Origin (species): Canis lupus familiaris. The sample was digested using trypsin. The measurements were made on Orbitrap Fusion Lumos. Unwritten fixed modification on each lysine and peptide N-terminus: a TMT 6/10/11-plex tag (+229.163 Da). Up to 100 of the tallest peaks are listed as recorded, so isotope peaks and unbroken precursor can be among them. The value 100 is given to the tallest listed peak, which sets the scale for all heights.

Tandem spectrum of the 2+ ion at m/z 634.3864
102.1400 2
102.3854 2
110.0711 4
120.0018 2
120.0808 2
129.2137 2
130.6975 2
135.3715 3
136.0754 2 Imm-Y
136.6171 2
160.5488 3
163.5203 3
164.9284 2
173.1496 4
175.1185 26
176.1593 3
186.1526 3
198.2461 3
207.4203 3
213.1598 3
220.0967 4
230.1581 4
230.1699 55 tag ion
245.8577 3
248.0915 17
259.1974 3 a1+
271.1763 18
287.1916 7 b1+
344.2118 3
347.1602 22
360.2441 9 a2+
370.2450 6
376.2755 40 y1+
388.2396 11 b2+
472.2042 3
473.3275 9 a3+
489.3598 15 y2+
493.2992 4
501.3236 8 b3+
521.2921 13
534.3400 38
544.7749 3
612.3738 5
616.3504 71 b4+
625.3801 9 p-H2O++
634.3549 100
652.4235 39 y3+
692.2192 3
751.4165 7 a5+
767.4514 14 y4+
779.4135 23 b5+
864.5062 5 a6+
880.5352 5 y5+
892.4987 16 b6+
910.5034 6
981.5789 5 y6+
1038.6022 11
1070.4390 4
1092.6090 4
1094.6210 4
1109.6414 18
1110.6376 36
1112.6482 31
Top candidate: GTLDYLK (prob. 99%)
Mods: only the fixed ones; Calculated mass: 1266.7589 Da; Error: -0.5 ppm; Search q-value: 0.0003; Measured neutral mass: 1266.758 Da; Order not shown by the fragments: none